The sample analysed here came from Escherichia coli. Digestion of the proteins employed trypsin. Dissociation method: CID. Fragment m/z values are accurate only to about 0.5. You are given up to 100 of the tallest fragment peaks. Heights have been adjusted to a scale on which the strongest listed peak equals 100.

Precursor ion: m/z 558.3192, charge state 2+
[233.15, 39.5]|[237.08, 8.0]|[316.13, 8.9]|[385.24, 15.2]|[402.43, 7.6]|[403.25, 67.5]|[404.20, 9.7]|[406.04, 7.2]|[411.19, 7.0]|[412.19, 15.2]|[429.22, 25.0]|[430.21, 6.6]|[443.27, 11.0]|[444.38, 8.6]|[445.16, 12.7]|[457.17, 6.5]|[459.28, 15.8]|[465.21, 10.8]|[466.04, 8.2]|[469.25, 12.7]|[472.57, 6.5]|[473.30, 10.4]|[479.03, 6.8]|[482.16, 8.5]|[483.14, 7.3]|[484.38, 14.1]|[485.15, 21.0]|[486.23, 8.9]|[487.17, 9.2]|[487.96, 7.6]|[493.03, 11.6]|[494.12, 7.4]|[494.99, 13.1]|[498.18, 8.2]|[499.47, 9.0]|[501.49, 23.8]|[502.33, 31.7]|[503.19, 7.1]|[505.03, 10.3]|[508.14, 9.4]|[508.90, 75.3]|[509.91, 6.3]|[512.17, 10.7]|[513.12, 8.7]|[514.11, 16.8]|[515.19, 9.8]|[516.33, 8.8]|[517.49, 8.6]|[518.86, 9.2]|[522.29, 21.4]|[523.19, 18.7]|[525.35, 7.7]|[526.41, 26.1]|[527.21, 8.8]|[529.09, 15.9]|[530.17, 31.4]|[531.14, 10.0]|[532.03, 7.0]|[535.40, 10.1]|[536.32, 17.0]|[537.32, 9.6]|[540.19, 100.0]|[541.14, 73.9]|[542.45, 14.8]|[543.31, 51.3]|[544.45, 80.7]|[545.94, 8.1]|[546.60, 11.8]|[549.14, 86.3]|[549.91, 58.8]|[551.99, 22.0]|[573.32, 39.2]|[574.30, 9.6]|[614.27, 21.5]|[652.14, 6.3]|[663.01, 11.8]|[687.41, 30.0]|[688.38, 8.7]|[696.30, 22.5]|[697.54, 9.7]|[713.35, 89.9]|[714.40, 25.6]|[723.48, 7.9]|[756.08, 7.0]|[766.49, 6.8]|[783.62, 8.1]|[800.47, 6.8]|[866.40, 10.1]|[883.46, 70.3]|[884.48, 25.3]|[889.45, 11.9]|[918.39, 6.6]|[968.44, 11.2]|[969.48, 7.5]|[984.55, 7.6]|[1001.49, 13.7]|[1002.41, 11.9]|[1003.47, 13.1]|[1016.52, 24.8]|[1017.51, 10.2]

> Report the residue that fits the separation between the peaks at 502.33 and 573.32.
The gap equals 70.99 and corresponds to alanine (A), which has a residue mass of 71.04.

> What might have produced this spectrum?
  SDILNAVGITL (prob. 0.99)

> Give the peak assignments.
y2 = 233.15, b3 = 316.13, y4-H2O = 385.24, y4 = 403.25, y4 isotope = 404.20, b4-H2O = 411.19, b4 = 429.22, b4 isotope = 430.21, y5 = 502.33, y5 isotope = 503.19, b5-H2O = 525.35, b5 = 543.31, precursor-H2O++ = 549.14, y6 = 573.32, y6 isotope = 574.30, b6 = 614.27, y7 = 687.41, y7 isotope = 688.38, b7-NH3 = 696.30, b7 = 713.35, b7 isotope = 714.40, y8 = 800.47, b9-NH3 = 866.40, b9 = 883.46, b9 isotope = 884.48, b10 = 984.55

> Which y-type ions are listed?
y2, y4, y5, y6, y7 and y8.

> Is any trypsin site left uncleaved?
Missed sites: 0.

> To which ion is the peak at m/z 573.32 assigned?
Assignment for m/z 573.32: y6, i.e. the last 6 residues (AVGITL), charge 1+.

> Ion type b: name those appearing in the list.
b3, b4, b5, b6, b7, b9 and b10.